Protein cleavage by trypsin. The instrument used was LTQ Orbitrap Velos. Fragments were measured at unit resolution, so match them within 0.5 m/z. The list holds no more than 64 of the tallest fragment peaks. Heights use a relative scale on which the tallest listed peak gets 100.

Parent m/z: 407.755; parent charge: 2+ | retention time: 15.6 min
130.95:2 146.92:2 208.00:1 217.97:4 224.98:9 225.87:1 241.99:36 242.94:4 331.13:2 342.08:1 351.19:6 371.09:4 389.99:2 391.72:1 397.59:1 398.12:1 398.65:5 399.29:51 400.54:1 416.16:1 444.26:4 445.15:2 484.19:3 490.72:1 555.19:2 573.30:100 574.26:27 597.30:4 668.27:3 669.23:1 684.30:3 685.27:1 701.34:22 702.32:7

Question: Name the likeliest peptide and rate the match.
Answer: IQELLAK - confident

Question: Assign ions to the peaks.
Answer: y5+ 573.30; b2+ 241.99; y5+ 13C 574.26; y6+ 701.34; b2-NH3+ 224.98; y6+ 13C 702.32; y6++ 351.19; precursor-H2O++ 398.65; b3+ 371.09; y4+ 444.26; y2+ 217.97; b5+ 597.30; y6-NH3+ 684.30; b6+ 668.27; b4+ 484.19; y3+ 331.13; y5-H2O+ 555.19; y4+ 13C 445.15; y6-NH3+ 13C 685.27; b6+ 13C 669.23

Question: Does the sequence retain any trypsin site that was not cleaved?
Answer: None present.

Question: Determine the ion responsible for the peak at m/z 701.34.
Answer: The peak at m/z 701.34 is the ion y6+, which here means the last 6 residues (QELLAK), charge 1+.